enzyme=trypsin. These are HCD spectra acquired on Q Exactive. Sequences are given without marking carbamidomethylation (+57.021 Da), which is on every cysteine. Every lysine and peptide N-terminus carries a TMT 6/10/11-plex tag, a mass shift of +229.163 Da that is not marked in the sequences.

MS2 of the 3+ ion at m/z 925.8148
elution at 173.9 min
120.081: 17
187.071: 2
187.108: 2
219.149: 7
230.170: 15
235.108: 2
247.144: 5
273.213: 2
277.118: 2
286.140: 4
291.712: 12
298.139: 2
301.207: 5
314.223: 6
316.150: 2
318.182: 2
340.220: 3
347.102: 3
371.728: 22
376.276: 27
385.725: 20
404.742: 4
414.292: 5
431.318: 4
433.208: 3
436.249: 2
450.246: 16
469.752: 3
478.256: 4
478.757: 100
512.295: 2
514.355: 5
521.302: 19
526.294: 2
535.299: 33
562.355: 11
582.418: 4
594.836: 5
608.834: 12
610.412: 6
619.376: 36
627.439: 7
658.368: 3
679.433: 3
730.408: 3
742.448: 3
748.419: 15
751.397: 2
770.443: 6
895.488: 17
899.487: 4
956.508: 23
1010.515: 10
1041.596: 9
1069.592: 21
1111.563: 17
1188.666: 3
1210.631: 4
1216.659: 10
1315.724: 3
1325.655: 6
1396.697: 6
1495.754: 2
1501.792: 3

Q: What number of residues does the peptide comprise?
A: The peptide is 20 residues long.

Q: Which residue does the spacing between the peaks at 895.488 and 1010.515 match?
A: The distance between the peaks is 115.027, which fits the residue mass of aspartate (D), 115.027.

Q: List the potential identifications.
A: ALM[Oxidation]LCEGLFVADVTDFEGWK [high, 90%]

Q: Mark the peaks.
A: 376.276 [y1] | 562.355 [y2] | 619.376 [y3] | 748.419 [y4] | 895.488 [y5] | 1010.515 [y6] | 1111.563 [y7] | 1210.631 [y8] | 1325.655 [y9] | 1396.697 [y10] | 1495.754 [y11] | 301.207 [b1] | 414.292 [b2] | 730.408 [y4-H2O] | 610.412 [b4-CH4SO] | 770.443 [b5-CH4SO] | 899.487 [b6-CH4SO] | 956.508 [b7-CH4SO] | 1069.592 [b8-CH4SO] | 1216.659 [b9-CH4SO] | 1315.724 [b10-CH4SO] | 1501.792 [b12-CH4SO] | 273.213 [a1] | 286.140 [internal VAD] | 298.139 [internal DVT-H2O] | 316.150 [internal DVT] | 318.182 [internal GLF] | 347.102 [internal CEG] | 433.208 [internal FVAD] | 120.081 [F immonium] | 230.170 [whole tag]

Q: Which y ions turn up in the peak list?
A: y1, y2, y3, y4, y5, y6, y7, y8, y9, y10 and y11.